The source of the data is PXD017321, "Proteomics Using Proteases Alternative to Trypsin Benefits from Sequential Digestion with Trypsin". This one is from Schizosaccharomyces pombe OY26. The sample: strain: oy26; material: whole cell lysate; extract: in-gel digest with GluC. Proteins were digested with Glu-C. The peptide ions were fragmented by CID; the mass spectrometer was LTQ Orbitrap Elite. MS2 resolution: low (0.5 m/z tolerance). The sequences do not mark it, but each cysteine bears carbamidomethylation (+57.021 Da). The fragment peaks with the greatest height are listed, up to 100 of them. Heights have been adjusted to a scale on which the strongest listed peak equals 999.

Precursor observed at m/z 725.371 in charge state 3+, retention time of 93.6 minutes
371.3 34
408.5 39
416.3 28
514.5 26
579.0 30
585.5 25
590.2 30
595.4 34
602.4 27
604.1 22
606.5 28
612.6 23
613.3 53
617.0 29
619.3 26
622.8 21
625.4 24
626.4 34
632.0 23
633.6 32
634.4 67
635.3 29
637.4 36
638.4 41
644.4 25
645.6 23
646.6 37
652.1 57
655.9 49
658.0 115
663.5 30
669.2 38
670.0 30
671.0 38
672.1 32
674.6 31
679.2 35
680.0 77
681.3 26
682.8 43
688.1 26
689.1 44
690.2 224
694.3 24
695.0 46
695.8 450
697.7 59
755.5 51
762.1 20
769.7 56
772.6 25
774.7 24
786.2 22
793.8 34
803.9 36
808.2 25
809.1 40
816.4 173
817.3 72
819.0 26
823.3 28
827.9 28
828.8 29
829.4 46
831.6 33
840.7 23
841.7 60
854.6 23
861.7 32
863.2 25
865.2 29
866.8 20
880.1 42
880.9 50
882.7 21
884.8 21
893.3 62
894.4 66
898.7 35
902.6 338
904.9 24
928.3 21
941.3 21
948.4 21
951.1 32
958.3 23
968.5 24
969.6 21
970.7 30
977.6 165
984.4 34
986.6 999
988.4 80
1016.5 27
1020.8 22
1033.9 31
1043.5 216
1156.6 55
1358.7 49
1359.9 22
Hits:
  TASKTQQAPPTLSETDFPALA - confident
Mods: none | Chemical formula: C95H152N24O34 | Backbone bonds with an ion: 4 of 20 | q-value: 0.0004 | Protein match: Ribosome-associated protein oga1 (oga1, O42914) | Measured neutral mass: 2173.091 Da
Explained peaks: 816.4 (b8) | 817.3 (b8 13C) | 902.6 (b17 2+) | 977.6 (b19-H2O 2+) | 986.6 (b19 2+) | 1043.5 (b20 2+) | 1358.7 (y13) | 1359.9 (y13 13C)